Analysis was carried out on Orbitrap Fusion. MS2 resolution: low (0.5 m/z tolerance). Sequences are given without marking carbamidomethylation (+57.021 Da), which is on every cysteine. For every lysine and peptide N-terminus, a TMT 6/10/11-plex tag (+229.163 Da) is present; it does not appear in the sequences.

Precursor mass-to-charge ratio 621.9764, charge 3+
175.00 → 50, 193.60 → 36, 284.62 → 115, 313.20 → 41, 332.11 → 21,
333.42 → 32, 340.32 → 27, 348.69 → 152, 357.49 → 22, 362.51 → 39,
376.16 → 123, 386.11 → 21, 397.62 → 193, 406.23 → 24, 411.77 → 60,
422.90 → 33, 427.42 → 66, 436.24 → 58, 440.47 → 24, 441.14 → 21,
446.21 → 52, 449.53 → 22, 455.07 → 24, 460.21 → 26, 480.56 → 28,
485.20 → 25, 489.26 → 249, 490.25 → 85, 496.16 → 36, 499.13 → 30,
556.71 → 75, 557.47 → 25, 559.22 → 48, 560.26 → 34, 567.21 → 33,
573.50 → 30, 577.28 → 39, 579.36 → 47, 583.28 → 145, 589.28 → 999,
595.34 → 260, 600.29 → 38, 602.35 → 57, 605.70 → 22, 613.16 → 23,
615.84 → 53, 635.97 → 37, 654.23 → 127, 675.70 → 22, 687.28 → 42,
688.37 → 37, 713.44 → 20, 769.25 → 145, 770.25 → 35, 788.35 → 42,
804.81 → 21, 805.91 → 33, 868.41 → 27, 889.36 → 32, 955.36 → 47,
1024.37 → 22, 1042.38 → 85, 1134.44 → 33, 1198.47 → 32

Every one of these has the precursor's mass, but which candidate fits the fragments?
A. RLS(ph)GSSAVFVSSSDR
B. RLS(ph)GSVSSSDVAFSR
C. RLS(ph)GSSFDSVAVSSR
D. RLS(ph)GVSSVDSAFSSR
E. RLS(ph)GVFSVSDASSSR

The answer is D.

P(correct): 0.99
Fragment matches:
y1	175.00
y4	496.16
y5	567.21
y6	654.23
y7	769.25
y8	868.41
y9	955.36
y10	1042.38
y12	1198.47
b1	386.11
b9^2	605.70
y3-NH3	332.11
y7-H2O^2	376.16
y10-H2O	1024.37
b3-H3PO4^2	284.62
b4-H3PO4^2	313.20
b6-H3PO4^2	406.23
b9-H3PO4^2	556.71
b10-H3PO4^2	600.29
b11-H3PO4^2	635.97
precursor-H3PO4^3	589.28
y7+i	770.25